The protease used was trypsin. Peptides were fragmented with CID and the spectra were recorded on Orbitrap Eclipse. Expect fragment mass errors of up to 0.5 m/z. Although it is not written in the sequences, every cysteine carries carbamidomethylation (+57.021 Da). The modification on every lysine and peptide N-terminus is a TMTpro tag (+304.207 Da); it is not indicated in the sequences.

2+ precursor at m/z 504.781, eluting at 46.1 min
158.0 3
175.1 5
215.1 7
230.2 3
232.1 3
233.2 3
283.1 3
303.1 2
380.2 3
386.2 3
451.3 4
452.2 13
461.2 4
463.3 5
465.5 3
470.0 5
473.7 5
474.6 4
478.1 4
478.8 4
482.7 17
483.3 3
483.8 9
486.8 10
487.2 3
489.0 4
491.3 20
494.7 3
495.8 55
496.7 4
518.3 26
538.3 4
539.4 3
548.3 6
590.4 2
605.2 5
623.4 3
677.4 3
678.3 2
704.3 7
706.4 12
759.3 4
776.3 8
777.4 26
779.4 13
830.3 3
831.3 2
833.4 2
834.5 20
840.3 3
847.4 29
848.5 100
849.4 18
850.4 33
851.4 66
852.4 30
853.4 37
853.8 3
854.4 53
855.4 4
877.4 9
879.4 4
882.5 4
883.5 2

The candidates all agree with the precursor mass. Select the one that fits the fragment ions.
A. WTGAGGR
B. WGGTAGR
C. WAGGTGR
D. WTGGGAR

Which one? B, WGGTAGR. A count of matched b and y ions gives 6 for A, 11 for B, 6 for C and 6 for D.

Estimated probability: 0.99
Peak assignments:
precursor-H2O^2	495.8
b5	777.4
y6	518.3
b6	834.5
b1	491.3
b4	706.4
y2-NH3	215.1
b2	548.3
a1	463.3
y1	175.1
b5-H2O	759.3
y5	461.2
y4-H2O	386.2
y2	232.1
y3	303.1